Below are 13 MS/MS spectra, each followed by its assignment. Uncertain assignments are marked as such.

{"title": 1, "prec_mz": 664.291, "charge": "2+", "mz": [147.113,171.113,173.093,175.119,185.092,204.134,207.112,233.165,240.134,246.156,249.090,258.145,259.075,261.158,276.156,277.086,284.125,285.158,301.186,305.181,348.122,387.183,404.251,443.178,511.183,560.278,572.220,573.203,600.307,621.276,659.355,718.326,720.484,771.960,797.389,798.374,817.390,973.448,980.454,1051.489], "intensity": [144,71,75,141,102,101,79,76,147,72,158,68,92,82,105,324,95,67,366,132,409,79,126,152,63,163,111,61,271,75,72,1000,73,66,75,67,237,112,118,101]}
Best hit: M[Oxidation]EAYVPSEEEK
Chance of being right: 0.99
Elemental formula: C56H86N12O23S
Explained intensity: 58%
Protein: Biorientation of chromosomes in cell division protein 1-like 1 (BOD1L1, Q8NFC6)
Ions assigned:
718.326 y6
348.122 b3
277.086 b2
817.390 y7
249.090 a2
443.178 int PSEE
147.113 y1
980.454 y8
572.220 int PSEEE
276.156 y2
185.092 int PS
1051.489 y9
284.125 b3-CH4SO
259.075 b2-H2O
387.183 y3-H2O
621.276 y5
258.145 y2-H2O
511.183 b4

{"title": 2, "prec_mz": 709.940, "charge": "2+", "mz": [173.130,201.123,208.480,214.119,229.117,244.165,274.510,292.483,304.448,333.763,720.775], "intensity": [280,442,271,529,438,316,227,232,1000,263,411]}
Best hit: LDILKIHAGPITK
Chance of being right: 0.60
Ions assigned:
201.123 a2
229.117 b2

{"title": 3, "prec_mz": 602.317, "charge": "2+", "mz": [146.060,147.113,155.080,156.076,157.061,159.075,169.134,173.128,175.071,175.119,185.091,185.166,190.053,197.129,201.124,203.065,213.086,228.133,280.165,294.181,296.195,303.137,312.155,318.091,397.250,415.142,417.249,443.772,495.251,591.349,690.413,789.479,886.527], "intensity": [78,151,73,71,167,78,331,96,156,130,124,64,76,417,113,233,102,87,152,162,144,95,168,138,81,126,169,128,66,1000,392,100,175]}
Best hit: SDDPVVPSLFK
Chance of being right: 0.99
Elemental formula: C55H86N12O18
Explained intensity: 75%
Protein: Probable ATP-dependent RNA helicase DDX60-like (DDX60L, Q5H9U9)
Ions assigned:
591.349 y5
197.129 int PV
690.413 y6
169.134 int PV-CO
203.065 b2
886.527 y8
312.155 int DPV
294.181 y2
175.071 a2
147.113 y1
296.195 int PVV
318.091 b3
443.772 y8^2
415.142 b4
185.091 int PS
201.124 int SL
213.086 int DP
789.479 y7
173.128 int SL-CO

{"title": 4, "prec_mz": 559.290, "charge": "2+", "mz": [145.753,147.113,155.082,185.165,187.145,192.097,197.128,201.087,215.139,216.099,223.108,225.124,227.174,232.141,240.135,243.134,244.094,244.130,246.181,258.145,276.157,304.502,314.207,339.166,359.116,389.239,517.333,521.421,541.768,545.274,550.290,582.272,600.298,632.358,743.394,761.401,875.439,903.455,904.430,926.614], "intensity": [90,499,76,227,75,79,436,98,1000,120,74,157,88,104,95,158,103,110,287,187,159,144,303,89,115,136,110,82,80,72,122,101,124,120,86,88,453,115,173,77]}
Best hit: ELNEDKLEK
Chance of being right: 0.99
Elemental formula: C47H80N12O19
Explained intensity: 56%
Protein: Nucleolar protein 56 (NOP56, O00567)
Ions assigned:
215.139 a2
147.113 y1
875.439 y7
258.145 y2-H2O
276.157 y2
243.134 b2
225.124 b2-H2O
389.239 y3
550.290 prec-H2O^2
632.358 y5
216.099 int NE-CO
359.116 int NED
517.333 y4
244.130 int DK
244.094 int NE
339.166 b3-H2O
761.401 y6
743.394 y6-H2O

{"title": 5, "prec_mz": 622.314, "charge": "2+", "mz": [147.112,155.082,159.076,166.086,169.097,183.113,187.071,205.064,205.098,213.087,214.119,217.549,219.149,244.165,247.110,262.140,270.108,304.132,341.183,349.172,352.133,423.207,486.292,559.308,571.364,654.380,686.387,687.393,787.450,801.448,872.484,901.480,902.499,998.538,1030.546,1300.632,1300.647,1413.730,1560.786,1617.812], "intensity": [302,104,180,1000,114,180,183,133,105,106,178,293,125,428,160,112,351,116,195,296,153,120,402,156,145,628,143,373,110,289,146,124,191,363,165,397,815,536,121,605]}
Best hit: TGSPGQRGAMGPK
Chance of being right: 0.90
Elemental formula: C50H86N18O17S
Explained intensity: 10%
Protein: Scavenger receptor class A member 3 (SCARA3, Q6AZY7)
Ions assigned:
244.165 y2
147.112 y1
159.076 b2
901.480 y9

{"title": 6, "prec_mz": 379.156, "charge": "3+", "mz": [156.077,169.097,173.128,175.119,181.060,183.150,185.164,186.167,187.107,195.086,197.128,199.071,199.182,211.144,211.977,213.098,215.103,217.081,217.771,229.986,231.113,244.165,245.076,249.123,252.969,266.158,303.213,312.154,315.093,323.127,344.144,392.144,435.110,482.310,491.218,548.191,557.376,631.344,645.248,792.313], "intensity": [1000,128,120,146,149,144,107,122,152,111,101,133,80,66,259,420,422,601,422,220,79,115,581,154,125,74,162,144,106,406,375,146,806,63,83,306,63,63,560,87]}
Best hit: DFVEDDTTHG
Chance of being right: 0.60
Ions assigned:
645.248 y6
213.098 y2
323.127 y6^2
195.086 y2-H2O
491.218 b4

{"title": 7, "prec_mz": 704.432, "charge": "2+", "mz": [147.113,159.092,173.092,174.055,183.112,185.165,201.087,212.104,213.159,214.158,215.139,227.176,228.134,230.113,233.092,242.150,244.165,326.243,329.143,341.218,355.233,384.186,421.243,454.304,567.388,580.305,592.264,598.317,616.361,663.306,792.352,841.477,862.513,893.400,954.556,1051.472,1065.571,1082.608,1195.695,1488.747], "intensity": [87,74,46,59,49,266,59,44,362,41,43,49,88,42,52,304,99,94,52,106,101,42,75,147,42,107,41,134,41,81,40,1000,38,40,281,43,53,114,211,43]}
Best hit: VKEEVLKQLPPK
Chance of being right: 0.90
Elemental formula: C65H114N16O18
Explained intensity: 15%
Protein: SWI/SNF-related matrix-associated actin-dependent regulator of chromatin subfamily A containing DEAD/H box 1 (SMARCAD1, Q9H4L7)
Ions assigned:
954.556 b8
454.304 y4
341.218 y3
244.165 y2
147.113 y1

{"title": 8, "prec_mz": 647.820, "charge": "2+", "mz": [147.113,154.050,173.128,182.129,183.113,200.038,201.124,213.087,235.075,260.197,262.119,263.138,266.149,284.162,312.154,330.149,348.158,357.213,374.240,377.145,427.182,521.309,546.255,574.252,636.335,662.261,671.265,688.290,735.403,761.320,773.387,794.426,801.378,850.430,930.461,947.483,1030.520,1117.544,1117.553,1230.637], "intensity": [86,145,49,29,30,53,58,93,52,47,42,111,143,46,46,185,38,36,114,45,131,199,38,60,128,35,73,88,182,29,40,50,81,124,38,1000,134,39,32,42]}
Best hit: ISM[Oxidation]PDVDFNLK
Chance of being right: 0.99
Elemental formula: C57H91N13O19S
Explained intensity: 77%
Protein: Neuroblast differentiation-associated protein AHNAK (AHNAK, Q09666)
Ions assigned:
947.483 y8
521.309 y4
330.149 b3-H2O
735.403 y6
1030.520 y9-CH4SO
427.182 int PDVD
636.335 y5
850.430 y7
374.240 y3
213.087 int PD
688.290 int PDVDFN
147.113 y1
574.252 int PDVDF
201.124 b2
235.075 int SM[Oxidation]
173.128 a2
260.197 y2
312.154 int PDV
284.162 b3-CH4SO
377.145 int DFN
262.119 int FN
348.158 b3
930.461 y8-NH3
357.213 y3-NH3
1117.553 y10-CH4SO
183.113 b2-H2O

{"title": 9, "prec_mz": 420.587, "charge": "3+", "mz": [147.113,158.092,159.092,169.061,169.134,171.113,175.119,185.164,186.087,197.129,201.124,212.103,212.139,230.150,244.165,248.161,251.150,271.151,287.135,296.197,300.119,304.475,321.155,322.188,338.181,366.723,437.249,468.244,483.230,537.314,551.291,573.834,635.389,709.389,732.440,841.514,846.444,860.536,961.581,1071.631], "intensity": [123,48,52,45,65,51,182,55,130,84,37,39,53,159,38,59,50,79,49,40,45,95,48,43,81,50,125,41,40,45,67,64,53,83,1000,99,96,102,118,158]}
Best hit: IGQTKPVVVYR
Chance of being right: 0.99
Elemental formula: C58H98N16O15
Explained intensity: 68%
Protein: Lymphoid-specific helicase (HELLS, Q9NRZ9)
Ions assigned:
732.440 y6
175.119 y1
230.150 int TK
1071.631 y9-H2O
186.087 int GQ
437.249 y3
961.581 y8
860.536 y7
197.129 int PV
338.181 y2
169.134 int PV-CO
573.834 y10^2
212.139 int TK-H2O
635.389 y5
171.113 b2
366.723 y6^2
287.135 int GQT
158.092 y1-NH3
321.155 y2-NH3
296.197 int PVV

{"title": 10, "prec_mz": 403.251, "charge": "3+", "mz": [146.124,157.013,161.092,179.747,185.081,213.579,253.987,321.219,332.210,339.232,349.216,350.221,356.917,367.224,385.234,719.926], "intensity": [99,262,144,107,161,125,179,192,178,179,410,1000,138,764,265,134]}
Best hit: VLQVSIGPGLPK
Chance of being right: 0.60
Ions assigned: no assignments

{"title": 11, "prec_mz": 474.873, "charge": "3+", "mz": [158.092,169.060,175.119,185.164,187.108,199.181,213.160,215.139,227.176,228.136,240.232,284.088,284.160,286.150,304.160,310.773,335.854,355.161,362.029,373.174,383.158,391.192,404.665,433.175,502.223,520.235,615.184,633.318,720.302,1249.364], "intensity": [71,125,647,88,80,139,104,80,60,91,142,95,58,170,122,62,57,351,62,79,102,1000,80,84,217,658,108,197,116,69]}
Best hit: [Gln->pyro-Glu]-QGQSYHYGQTDR
Chance of being right: 0.85
Elemental formula: C60H83N19O22
Explained intensity: 51%
Protein: Repetin (RPTN, Q6XPR3)
Ions assigned:
391.192 y3
520.235 y8^2
175.119 y1
502.223 y4-NH3
169.060 b2
158.092 y1-NH3

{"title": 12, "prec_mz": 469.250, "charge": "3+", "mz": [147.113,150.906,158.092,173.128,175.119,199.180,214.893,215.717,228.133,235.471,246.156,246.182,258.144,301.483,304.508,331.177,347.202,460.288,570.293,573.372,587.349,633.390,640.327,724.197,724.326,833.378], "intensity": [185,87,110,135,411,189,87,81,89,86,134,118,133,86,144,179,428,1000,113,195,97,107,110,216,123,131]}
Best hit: VKEEAM[Oxidation]EILTAR
Chance of being right: 0.90
Elemental formula: C59H104N16O21S
Explained intensity: 56%
Protein: SPATS2-like protein (SPATS2L, Q9NUQ6)
Ions assigned:
460.288 y4
347.202 y3
175.119 y1
573.372 y5
246.156 y2
258.144 int KE
833.378 b7
158.092 y1-NH3
640.327 b6-CH4SO

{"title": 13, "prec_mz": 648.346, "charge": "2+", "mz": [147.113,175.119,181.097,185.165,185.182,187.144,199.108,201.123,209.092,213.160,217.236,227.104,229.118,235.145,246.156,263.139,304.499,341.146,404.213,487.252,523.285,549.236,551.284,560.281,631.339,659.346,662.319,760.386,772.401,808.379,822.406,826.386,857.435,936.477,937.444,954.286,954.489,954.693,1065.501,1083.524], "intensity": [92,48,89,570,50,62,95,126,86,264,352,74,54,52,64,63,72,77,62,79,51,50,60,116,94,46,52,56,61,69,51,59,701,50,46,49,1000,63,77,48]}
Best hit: IVEPPENIQEK
Chance of being right: 0.99
Elemental formula: C57H94N14O20
Explained intensity: 67%
Protein: CCR4-NOT transcription complex subunit 1 (CNOT1, A5YKK6)
Ions assigned:
954.489 y8
857.435 y7
185.165 a2
213.160 b2
201.123 int VE-CO
199.108 int EP-CO
631.339 y5
147.113 y1
209.092 int EP-H2O
341.146 int PEN
227.104 int EP
404.213 y3
551.284 int PPENI
760.386 y6
229.118 int VE
936.477 y8-H2O
1083.524 y9

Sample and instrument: The sample comes from Homo sapiens. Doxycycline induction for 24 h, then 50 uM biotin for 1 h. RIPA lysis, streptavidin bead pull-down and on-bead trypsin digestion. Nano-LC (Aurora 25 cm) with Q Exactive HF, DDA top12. enzyme=trypsin. The data come from Q Exactive HF. Processing: isotope clusters collapsed and converted to charge 1; other peaks left as measured.